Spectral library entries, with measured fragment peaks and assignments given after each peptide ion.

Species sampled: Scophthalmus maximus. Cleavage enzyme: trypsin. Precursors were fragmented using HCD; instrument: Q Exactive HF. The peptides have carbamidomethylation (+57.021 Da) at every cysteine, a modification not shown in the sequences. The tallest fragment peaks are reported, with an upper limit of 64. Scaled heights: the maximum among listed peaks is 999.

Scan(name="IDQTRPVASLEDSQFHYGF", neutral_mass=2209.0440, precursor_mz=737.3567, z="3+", ions={
    110.071: (398, "imm. H"),
    120.081: (630, "imm. F"),
    129.102: 218,
    136.076: (624, "imm. Y"),
    147.113: 219,
    166.087: (170, "y1"),
    173.129: 178,
    175.120: 164,
    183.112: 140,
    197.129: (151, "PV internal"),
    201.123: (375, "a2"),
    215.138: (168, "LE-CO internal"),
    225.970: 122,
    229.118: (355, "b2"),
    243.134: (149, "LE internal"),
    283.144: 189,
    285.134: (131, "FH internal"),
    386.167: (114, "y3"),
    405.562: 110,
    475.759: (302, "b9-H2O++"),
    484.763: (298, "b9++"),
    523.227: (414, "y4"),
    524.240: 151,
    614.323: (321, "b5"),
    615.245: 181,
    663.325: (125, "b12++"),
    670.302: (376, "y5"),
    728.352: 155,
    731.377: 145,
    731.700: 172,
    768.400: 147,
    778.316: 120,
    781.335: (183, "y6-NH3"),
    791.383: 118,
    810.436: (196, "b7"),
    853.491: (127, "a8"),
    855.427: 113,
    856.423: 136,
    876.901: 116,
    880.401: 116,
    881.483: (452, "b8"),
    885.397: (362, "y7"),
    899.445: 211,
    927.448: (228, "y16++"),
    950.506: (411, "b9-H2O"),
    951.467: 363,
    951.905: 195,
    968.512: (999, "b9"),
    971.499: 132,
    982.432: 203,
    982.966: (168, "y17-NH3++"),
    984.996: 123,
    991.486: (168, "y17++"),
    1000.404: (508, "y8"),
    1024.950: 107,
    1039.978: (141, "y18-H2O++"),
    1040.989: 153,
    1046.513: 135,
    1048.983: (538, "y18++"),
    1081.590: (393, "b10"),
    1082.621: 179,
    1111.446: (151, "y9-H2O"),
    1129.450: (568, "y9"),
    1210.640: (147, "b11")
})
P(correct): 99%

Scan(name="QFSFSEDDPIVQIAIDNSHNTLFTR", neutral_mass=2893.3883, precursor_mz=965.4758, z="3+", ions={
    110.071: (220, "imm. H"),
    120.081: (999, "imm. F"),
    129.102: 211,
    136.075: 304,
    147.113: 118,
    159.092: 124,
    175.119: (232, "y1"),
    183.150: (149, "PI-CO internal"),
    207.113: 103,
    211.144: (109, "PI internal"),
    215.139: (101, "TL internal"),
    225.969: 110,
    231.114: 132,
    233.165: 88,
    242.149: (91, "QI internal"),
    248.139: (317, "a2"),
    259.108: (96, "b2-NH3"),
    276.134: (199, "b2"),
    345.156: (125, "b3-H2O"),
    346.143: (102, "b3-NH3"),
    363.166: (146, "b3"),
    447.137: (99, "SEDD internal"),
    659.327: (102, "y11++"),
    695.350: 124,
    751.401: (149, "y6"),
    799.368: 121,
    806.905: (95, "y14-NH3++"),
    815.420: (85, "y14++"),
    864.953: (164, "y15++"),
    888.468: (114, "y7"),
    901.470: 118,
    949.453: 86,
    953.789: 103,
    956.452: 86,
    956.999: 94,
    959.483: (199, "p-H2O+++"),
    959.803: (573, "p-NH3+++"),
    970.026: (455, "y17++"),
    975.488: (115, "y8"),
    1027.546: (166, "y18++"),
    1046.525: 98,
    1085.054: (207, "y19++"),
    1085.530: 209,
    1089.539: (123, "y9"),
    1108.568: 142,
    1120.532: (102, "b20-H2O++"),
    1127.547: 84,
    1148.532: 91,
    1149.548: 159,
    1150.083: 103,
    1150.567: 191,
    1172.567: 143,
    1193.090: (236, "y21++"),
    1204.576: (228, "y10"),
    1266.608: (93, "y22++"),
    1267.141: 121,
    1310.139: (128, "b23++"),
    1310.643: (363, "b23++ isotope"),
    1317.647: (222, "y11"),
    1388.694: (351, "y12"),
    1409.656: 101,
    1501.757: (118, "y13"),
    1502.774: 136,
    1629.839: (179, "y14")
})
P(correct): 99%

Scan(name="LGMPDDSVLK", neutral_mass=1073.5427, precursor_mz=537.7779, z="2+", ions={
    110.071: 52,
    113.071: 408,
    120.081: 146,
    129.102: (94, "y1-H2O"),
    130.086: (51, "y1-NH3"),
    131.081: 66,
    136.076: 92,
    143.118: (42, "a2"),
    147.113: (85, "y1"),
    148.043: 33,
    167.118: 86,
    171.113: (160, "b2"),
    175.119: 241,
    177.069: 30,
    183.150: 36,
    184.108: 82,
    187.144: 49,
    197.129: 30,
    204.135: 41,
    212.139: 160,
    231.118: 58,
    240.135: 40,
    244.093: 40,
    257.132: 44,
    260.197: (38, "y2"),
    276.138: 412,
    290.147: 46,
    304.133: 67,
    328.113: (62, "PDD internal"),
    366.205: 31,
    387.206: (338, "y7++"),
    415.147: (38, "PDDS internal"),
    437.213: 133,
    440.204: 56,
    446.299: (45, "y4"),
    452.727: (70, "y8++"),
    482.728: 38,
    486.220: 39,
    496.203: 56,
    500.212: 28,
    505.240: 163,
    514.213: (62, "PDDSV internal"),
    520.263: 49,
    528.292: 75,
    561.328: (74, "y5"),
    584.285: 66,
    599.303: 31,
    627.306: 66,
    641.303: 425,
    646.306: 31,
    660.380: 37,
    676.355: (80, "y6"),
    717.404: 68,
    730.402: 54,
    731.402: 74,
    752.335: 105,
    770.347: 702,
    773.404: (999, "y7"),
    831.462: 28,
    832.445: 46,
    869.415: 130,
    879.402: 149,
    904.446: (76, "y8"),
    961.466: (266, "y9")
})
P(correct): 99%